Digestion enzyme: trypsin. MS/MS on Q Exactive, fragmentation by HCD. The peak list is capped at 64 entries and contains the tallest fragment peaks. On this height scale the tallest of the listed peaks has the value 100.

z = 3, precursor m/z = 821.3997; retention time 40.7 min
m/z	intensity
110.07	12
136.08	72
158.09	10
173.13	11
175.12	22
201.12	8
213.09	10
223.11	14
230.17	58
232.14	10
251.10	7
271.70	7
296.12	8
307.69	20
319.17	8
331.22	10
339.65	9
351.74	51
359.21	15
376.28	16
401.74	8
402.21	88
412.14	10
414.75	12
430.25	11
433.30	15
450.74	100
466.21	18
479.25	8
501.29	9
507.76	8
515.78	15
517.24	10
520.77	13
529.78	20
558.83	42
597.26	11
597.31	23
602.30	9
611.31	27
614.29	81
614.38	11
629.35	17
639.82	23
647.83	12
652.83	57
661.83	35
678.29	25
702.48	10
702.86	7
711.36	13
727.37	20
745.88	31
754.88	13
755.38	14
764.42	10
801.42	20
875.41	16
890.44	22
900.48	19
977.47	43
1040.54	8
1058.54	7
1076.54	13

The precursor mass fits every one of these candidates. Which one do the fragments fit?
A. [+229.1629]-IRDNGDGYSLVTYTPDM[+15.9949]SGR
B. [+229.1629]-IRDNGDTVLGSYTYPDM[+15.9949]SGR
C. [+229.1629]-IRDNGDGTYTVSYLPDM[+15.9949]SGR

Best fit: C

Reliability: near certain, 99%
Peak labels:
- 136.08: imm Y
- 158.09: y(1)-NH3
- 173.13: int TV-CO
- 175.12: y(1)
- 201.12: int TV
- 213.09: int PD
- 223.11: int SY-CO
- 230.17: intact tag
- 232.14: y(2)
- 251.10: int SY
- 307.69: b(3)^2
- 319.17: y(3)
- 339.65: y(6)^2
- 402.21: y(4)-CH4SO
- 450.74: b(6)^2
- 466.21: y(4)
- 479.25: b(7)^2
- 517.24: y(5)-CH4SO
- 520.77: b(8)-H2O^2
- 529.78: b(8)^2
- 602.30: b(9)-H2O^2
- 611.31: b(9)^2
- 614.29: y(6)-CH4SO
- 614.38: b(3)
- 652.83: b(10)-H2O^2
- 661.83: b(10)^2
- 678.29: y(6)
- 702.86: b(11)-NH3^2
- 711.36: b(11)^2
- 727.37: y(7)-CH4SO
- 745.88: b(12)-H2O^2
- 754.88: b(12)^2
- 755.38: b(12)^2 iso1
- 890.44: y(8)-CH4SO
- 900.48: b(6)
- 977.47: y(9)-CH4SO
- 1040.54: b(8)-H2O
- 1058.54: b(8)
- 1076.54: y(10)-CH4SO